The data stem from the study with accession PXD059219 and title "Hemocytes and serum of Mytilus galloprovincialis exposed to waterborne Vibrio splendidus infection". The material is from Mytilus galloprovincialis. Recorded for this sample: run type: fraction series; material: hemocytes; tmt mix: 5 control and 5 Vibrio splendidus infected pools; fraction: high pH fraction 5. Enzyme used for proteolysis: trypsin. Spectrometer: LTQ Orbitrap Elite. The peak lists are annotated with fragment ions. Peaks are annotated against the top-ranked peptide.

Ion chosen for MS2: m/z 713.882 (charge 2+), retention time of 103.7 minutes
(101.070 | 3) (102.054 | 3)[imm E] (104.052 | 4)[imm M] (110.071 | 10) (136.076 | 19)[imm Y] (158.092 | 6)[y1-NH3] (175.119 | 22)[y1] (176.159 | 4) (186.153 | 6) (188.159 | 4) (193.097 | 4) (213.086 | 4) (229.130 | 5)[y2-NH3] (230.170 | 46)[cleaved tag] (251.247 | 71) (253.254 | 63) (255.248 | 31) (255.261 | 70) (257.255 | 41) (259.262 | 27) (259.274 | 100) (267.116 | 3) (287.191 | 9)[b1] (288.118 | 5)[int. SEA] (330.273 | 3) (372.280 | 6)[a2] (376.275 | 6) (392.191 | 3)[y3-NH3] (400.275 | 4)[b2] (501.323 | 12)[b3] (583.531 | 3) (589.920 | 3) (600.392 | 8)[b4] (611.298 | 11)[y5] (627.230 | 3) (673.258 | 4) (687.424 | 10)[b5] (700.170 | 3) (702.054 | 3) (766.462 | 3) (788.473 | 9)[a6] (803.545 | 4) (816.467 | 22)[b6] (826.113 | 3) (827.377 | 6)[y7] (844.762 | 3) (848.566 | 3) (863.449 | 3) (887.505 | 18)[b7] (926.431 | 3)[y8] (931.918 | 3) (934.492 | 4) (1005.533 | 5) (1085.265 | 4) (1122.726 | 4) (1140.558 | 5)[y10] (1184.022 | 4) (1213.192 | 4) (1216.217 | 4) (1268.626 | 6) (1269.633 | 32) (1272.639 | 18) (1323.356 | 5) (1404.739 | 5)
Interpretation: (tmt)-GLTVSEAMYAR
Probability correct: 99%
Formula: C59[13C]4H104N15[15N]O19S
Explained intensity: 29%
Source protein: Myosin I (MGAL_10B026150, A0A8B6BZN5)
Position in protein: 1047-1057
Taxon: Mytilus galloprovincialis